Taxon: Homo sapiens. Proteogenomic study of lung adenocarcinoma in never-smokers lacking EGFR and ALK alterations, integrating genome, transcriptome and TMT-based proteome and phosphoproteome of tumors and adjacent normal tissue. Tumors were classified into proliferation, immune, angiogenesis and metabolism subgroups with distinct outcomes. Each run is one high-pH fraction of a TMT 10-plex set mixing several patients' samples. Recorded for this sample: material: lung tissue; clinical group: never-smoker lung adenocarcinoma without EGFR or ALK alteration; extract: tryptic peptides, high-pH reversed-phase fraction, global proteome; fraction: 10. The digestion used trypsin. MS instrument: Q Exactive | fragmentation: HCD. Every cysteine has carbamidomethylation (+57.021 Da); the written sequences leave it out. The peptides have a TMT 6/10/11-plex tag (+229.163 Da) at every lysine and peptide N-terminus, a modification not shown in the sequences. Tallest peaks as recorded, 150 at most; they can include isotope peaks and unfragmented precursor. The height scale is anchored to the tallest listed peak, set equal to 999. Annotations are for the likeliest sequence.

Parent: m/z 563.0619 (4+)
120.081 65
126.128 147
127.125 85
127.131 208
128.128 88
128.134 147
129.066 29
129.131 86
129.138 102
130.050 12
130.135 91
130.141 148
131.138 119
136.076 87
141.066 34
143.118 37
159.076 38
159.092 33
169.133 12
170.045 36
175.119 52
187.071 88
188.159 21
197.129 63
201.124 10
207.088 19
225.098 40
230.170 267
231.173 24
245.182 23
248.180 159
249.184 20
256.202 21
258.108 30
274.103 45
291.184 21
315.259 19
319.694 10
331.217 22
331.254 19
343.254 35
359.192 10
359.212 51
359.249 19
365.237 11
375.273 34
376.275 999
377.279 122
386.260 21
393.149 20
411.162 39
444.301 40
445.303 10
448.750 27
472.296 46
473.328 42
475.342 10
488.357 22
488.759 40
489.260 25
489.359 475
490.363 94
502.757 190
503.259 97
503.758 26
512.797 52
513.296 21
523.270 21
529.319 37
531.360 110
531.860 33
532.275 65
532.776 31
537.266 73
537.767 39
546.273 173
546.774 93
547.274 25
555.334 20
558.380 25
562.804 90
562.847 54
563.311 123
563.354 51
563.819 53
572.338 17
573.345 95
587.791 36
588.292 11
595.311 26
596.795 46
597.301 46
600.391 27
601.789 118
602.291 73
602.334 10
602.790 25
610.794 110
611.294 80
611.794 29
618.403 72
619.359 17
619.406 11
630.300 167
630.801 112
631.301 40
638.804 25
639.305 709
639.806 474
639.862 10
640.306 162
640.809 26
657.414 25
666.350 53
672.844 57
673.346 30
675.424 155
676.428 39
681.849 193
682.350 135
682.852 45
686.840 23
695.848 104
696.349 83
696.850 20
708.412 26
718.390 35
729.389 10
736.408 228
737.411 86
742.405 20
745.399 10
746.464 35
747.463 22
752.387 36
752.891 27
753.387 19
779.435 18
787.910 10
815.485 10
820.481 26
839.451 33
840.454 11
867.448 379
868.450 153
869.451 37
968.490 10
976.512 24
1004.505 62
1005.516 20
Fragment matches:
y1 +K: 376.275
y2 +L: 489.359
y2^2: 245.182
y3 +E: 618.403
y4 +G: 675.424
y5 +A: 746.464
b1 +E: 359.212
b2 +I: 472.296
b3 +T: 573.345
b4 +Y: 736.408
b5 +M: 867.448
b6 +H: 1004.505
b6^2: 502.757
b7^2 +S: 546.273
b8^2 +E: 610.794
b9^2 +G: 639.305
b10^2 +I: 695.848
b11^2 +L: 752.387
b12^2 +A: 787.910
y1-NH3: 359.249
y3-H2O: 600.391
y4-H2O: 657.414
b3-H2O: 555.334
b4-H2O: 718.390
b7-H2O^2: 537.266
b8-H2O^2: 601.789
b9-H2O^2: 630.300
b10-H2O^2: 686.840
a1: 331.217
a2: 444.301
a4: 708.412
a5: 839.451
a6: 976.512
internal AG: 129.066
internal EG-CO: 159.076
internal EG: 187.071
internal HS-H2O: 207.088
internal HS: 225.098
internal AGE: 258.108
internal SEG: 274.103
internal HSEG: 411.162
imm. Y: 136.076
intact tag: 230.170
reporter ion: 126.128
reporter ion: 127.125
reporter ion: 127.131
reporter ion: 128.128
reporter ion: 128.134
reporter ion: 129.131
reporter ion: 129.138
reporter ion: 130.135
reporter ion: 130.141
reporter ion: 131.138
intact tag M+1: 231.173
y1 M+1: 377.279
a2 M+1: 445.303
y2 M+1: 490.363
b6^2 M+1: 503.259
b6^2 M+2: 503.758
b7-H2O^2 M+1: 537.767
b7^2 M+1: 546.774
b7^2 M+2: 547.274
b8-H2O^2 M+1: 602.291
b8-H2O^2 M+2: 602.790
b8^2 M+1: 611.294
b8^2 M+2: 611.794
y3 M+1: 619.406
b9-H2O^2 M+1: 630.801
b9-H2O^2 M+2: 631.301
b9^2 M+1: 639.806
b9^2 M+2: 640.306
b9^2 M+3: 640.809
y4 M+1: 676.428
b10^2 M+1: 696.349
b10^2 M+2: 696.850
b4 M+1: 737.411
y5 M+1: 747.463
b11^2 M+1: 752.891
b11^2 M+2: 753.387
a5 M+1: 840.454
b5 M+1: 868.450
b5 M+2: 869.451
b6 M+1: 1005.516
Likeliest peptide: EITYMHSEGILAGELK
Match confidence: very high, 99%
Mods: only the fixed ones
Molecular formula: C95[13C]8H167N21[15N]2O30S
Calculated mass: 2248.2179 Da
Explained intensity: 77%
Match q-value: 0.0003
Residues the ladder does not order: none